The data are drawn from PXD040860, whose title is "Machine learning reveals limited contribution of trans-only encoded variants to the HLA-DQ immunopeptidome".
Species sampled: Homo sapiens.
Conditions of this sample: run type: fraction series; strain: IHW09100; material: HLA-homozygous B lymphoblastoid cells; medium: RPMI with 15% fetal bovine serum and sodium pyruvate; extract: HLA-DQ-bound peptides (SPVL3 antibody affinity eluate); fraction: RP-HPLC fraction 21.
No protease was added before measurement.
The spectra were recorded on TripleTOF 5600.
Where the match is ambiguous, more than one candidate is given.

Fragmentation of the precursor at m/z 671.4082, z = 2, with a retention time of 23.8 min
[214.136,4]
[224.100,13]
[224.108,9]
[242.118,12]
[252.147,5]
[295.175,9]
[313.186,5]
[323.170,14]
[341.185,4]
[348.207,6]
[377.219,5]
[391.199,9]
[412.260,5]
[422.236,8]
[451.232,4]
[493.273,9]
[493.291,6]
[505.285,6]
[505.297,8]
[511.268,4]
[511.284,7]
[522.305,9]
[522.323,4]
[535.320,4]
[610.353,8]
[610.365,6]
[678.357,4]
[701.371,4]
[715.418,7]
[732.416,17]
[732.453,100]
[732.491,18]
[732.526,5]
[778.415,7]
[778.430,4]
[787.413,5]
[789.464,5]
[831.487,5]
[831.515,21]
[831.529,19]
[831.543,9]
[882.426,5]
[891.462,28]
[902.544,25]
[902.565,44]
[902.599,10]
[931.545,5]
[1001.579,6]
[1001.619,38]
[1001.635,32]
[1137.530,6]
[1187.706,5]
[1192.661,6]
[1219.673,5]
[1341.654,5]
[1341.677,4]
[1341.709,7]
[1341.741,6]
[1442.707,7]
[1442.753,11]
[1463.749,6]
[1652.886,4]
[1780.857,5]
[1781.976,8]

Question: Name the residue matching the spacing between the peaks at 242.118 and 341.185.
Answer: The match is valine (V): gap 99.067, residue mass 99.068.

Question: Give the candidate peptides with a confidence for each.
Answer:
- GPSVVAVPLPLHR (0.99)

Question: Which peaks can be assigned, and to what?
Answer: {"732.453": "y6", "902.565": "y8", "1001.619": "y9", "831.515": "y7", "323.170": "b4-H2O", "224.100": "b3-H2O", "242.118": "b3", "493.273": "b6-H2O", "610.353": "b7", "422.236": "b5-H2O", "511.284": "b6", "715.418": "y6-NH3", "505.285": "y4-NH3", "348.207": "int. PLH", "313.186": "a4", "1187.706": "y11", "522.323": "y4", "341.185": "b4"}

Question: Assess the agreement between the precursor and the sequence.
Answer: Taking 671.4037 as the calculated m/z, the error equals +6.7 ppm.

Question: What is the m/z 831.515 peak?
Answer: For m/z 831.515, the assignment is y7: the last 7 residues (VPLPLHR), charge 1+.

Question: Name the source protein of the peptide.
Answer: Alpha-2-HS-glycoprotein (AHSG, P12763, Bos taurus), residues 294 to 306.

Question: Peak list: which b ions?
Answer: b3, b4, b6 and b7.